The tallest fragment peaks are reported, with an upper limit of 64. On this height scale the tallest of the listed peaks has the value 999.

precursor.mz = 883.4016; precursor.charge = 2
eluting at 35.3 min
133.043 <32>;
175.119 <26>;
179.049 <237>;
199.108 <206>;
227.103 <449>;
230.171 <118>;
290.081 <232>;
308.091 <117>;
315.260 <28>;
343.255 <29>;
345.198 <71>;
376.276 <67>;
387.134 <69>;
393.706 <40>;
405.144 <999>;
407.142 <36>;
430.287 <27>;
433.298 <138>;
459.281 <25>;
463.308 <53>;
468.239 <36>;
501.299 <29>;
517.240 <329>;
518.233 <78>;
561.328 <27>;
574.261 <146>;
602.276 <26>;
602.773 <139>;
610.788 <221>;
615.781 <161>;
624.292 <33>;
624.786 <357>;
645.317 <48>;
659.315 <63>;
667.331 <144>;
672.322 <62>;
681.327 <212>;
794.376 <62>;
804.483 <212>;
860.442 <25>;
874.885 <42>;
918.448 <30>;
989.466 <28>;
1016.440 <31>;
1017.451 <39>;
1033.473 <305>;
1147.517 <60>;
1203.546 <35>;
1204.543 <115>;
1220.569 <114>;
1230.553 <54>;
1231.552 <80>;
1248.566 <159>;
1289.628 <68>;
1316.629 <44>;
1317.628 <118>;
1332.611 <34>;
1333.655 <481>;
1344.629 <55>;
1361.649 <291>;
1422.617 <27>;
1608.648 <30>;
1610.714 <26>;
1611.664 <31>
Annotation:
mz,ion
179.049,y1 +C(+57.02)
308.091,y2 +E
405.144,y3 +P
518.233,y4 +L
345.198,b1 +(+229.16)-D
501.299,b2 +R
918.448,b5 +C(+57.02)WA
1033.473,b6 +D
517.240,b6(2+)
1147.517,b7 +N
574.261,b7(2+)
1248.566,b8 +T
624.786,b8(2+)
1361.649,b9 +L
681.327,b9(2+)
794.376,b11(2+) +PE
290.081,y2-H2O
387.134,y3-H2O
1016.440,b6-NH3
1230.553,b8-H2O
615.781,b8-H2O(2+)
1344.629,b9-NH3
672.322,b9-H2O(2+)
1220.569,a8
1333.655,a9
874.885,precursor-NH3(2+)
199.108,int(PE-CO)
227.103,int(PE)
133.043,imm. C(cam)
230.171,whole tag
1017.451,b6-NH3 M+1
1231.552,b8-H2O M+1
Candidates:
- (+229.16)-DRC(+57.02)WADNTLPEC(+57.02), secure, 99%
Formula: C70[13C]4H113N20[15N]O25S2 | Calculated monoisotopic mass: 1764.7762 Da | Explained intensity: 74% | Residues the ladder does not order: C3-A5

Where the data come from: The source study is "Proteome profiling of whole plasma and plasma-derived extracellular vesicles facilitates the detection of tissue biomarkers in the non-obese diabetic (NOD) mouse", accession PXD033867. In terms of species, the sample is from Mus musculus. Recorded for this sample: strain: NOD; fraction: HiRIEF fraction 02. The digestion used trypsin. Instrument used: Q Exactive HF. Fragmentation used: HCD.